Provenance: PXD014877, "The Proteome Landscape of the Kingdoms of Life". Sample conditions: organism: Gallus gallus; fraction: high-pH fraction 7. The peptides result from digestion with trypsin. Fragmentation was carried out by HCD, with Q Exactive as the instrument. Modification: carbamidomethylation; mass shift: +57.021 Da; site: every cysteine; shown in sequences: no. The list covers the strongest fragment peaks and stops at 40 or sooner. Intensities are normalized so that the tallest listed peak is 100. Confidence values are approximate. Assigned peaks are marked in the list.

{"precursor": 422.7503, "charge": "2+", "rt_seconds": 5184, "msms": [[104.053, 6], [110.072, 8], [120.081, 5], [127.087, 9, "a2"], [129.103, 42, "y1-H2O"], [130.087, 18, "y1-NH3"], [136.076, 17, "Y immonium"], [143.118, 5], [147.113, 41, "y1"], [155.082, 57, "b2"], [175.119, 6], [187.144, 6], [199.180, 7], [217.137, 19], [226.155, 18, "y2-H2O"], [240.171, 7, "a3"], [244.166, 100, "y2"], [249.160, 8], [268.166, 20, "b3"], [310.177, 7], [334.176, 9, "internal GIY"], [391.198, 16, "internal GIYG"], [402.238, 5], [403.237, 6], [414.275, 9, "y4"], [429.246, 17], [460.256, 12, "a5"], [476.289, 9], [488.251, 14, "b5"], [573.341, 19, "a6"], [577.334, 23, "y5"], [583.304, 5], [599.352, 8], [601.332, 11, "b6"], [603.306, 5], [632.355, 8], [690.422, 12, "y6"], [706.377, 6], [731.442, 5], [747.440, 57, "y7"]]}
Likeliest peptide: PGIYGLPK
Match probability: 99%
Not ruled out: n/a
Elemental formula: C41H65N9O10 | Matched intensity: 77% | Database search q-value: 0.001 | Protein: Fatty acid synthase (FASN, P12276) | Neutral mass: 843.486 Da | Residues whose order the peaks leave open: none